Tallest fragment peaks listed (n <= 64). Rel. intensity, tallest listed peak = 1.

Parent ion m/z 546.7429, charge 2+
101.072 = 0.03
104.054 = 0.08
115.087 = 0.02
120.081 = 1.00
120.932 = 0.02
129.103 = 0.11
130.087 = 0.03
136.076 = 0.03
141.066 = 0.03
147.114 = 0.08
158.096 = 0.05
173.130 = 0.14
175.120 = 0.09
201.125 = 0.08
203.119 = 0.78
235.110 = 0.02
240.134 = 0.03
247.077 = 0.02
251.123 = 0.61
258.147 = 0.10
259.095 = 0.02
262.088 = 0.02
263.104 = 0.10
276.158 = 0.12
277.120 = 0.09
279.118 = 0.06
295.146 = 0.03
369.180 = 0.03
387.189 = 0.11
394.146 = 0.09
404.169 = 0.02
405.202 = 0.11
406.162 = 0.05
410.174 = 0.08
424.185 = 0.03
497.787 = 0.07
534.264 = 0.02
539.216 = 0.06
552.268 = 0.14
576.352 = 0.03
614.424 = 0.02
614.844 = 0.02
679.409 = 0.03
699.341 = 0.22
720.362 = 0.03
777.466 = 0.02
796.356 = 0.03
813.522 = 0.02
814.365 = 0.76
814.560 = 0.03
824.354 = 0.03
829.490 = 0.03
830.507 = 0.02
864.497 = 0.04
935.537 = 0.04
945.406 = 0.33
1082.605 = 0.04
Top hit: FMDFFEEK (99%)
Mods: none | Theoretical neutral mass: 1091.4634 Da | Mass error: +7.2 ppm | Share of listed intensity explained: 71% | Bond coverage: 7 of 7 | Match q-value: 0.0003 | Protein match: Uncharacterized protein (DEACI_1926, A0A8S0WFQ9) | Species: Acididesulfobacillus acetoxydans | Measured neutral mass: 1091.471 Da | Order taken from the database: none
Fragment matches: 147.114 [y1 +K], 276.158 [y2 +E], 405.202 [y3 +E], 552.268 [y4 +F], 699.341 [y5 +F], 814.365 [y6 +D], 945.406 [y7 +M], 279.118 [b2 +FM], 394.146 [b3 +D], 129.103 [y1-H2O], 130.087 [y1-NH3], 258.147 [y2-H2O], 387.189 [y3-H2O], 534.264 [y4-H2O], 796.356 [y6-H2O], 251.123 [a2], 235.110 [int DF-CO], 247.077 [int MD], 259.095 [int EE], 263.104 [int DF], 277.120 [int FE], 295.146 [int FF], 406.162 [int FEE], 410.174 [int DFF], 539.216 [int DFFE], 104.054 [imm M], 120.081 [imm F]
Probably mixed in: SLNNQFASFIDKVR, charge 3, m/z 546.96; its peaks: 175.120 [y1], 201.125 [b2], 777.466 [y6], 864.497 [y7], 935.537 [y8], 1082.605 [y9]

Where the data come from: Taxonomy: Acididesulfobacillus acetoxydans. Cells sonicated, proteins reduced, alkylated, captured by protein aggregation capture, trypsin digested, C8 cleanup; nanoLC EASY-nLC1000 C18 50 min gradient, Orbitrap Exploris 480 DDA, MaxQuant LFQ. Conditions of this sample: strain: DSM 29876; material: cells; medium: anoxic basal medium with glycerol and yeast extract; time: mid-exponential phase; treatment: nitrate as electron acceptor (20 mM nitrate). The peptides come from proteins digested with trypsin. Recorded with HCD fragmentation (instrument: Orbitrap Exploris 480).